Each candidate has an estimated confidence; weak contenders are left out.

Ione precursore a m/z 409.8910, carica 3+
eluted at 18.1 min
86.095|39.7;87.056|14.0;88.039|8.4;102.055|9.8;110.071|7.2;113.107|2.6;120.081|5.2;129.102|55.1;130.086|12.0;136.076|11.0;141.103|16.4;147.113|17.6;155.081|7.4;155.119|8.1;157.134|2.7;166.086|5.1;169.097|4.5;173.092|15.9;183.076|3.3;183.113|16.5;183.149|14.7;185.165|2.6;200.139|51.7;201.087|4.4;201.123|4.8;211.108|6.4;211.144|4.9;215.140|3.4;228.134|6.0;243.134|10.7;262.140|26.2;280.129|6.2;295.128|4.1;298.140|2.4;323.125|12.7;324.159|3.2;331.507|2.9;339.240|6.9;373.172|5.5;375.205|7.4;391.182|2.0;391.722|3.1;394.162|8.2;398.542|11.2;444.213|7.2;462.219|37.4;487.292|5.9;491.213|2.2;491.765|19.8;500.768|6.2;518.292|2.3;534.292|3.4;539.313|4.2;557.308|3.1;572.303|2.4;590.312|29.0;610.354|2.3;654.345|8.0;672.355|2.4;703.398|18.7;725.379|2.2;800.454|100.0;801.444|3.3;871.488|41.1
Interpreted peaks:
- y7, 800.454
- y1-H2O, 129.102
- a2, 200.139
- y8, 871.488
- immonium L/I, 86.095
- y4, 462.219
- y5, 590.312
- y2, 262.140
- y9-H2O++, 491.765
- y6, 703.398
- y1, 147.113
- AP-CO internal, 141.103
- EA-CO internal, 173.092
- PL-CO internal, 183.149
- a1, 87.056
- y1-NH3, 130.086
- LE internal, 243.134
- immonium E, 102.055
- immonium D, 88.039
- PLKAED internal, 654.345
- y4-H2O, 444.213
- PLK internal, 339.240
- b2-NH3, 211.108
- y9++, 500.768
- EAP-H2O internal, 280.129
- b2, 228.134
- y3-H2O, 373.172
- PL internal, 211.144
- AP internal, 169.097
- EA internal, 201.087
- LE-CO internal, 215.140
- EA-H2O internal, 183.076
- y10++, 557.308
- y7-H2O++, 391.722
- EAP internal, 298.140
- y5-H2O, 572.303
- y3, 391.182
Call: NLEAPLKAEDK
How sure: 99%
Mods: none
Precursor mass error: +0.4 ppm
Matched intensity: 81%
Backbone bonds with an ion: 10 of 10
Protein: DUF292-domain-containing protein (SMACR_01828, A0A8S9A2Z4)
Residues: 203-213
Species: Sordaria macrospora
Order taken from the database: none

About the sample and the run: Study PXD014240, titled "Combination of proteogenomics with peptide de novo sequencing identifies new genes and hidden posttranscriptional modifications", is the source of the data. The origin of the sample is Sordaria macrospora. Experimental condition: strain: R19027 (wild type); genotype: wild type; genome: PRJNA391581; material: mycelium; time: 7 days; medium: BMM liquid medium; method: trypsin digestion, pH 8. Peptides were produced with trypsin as the protease.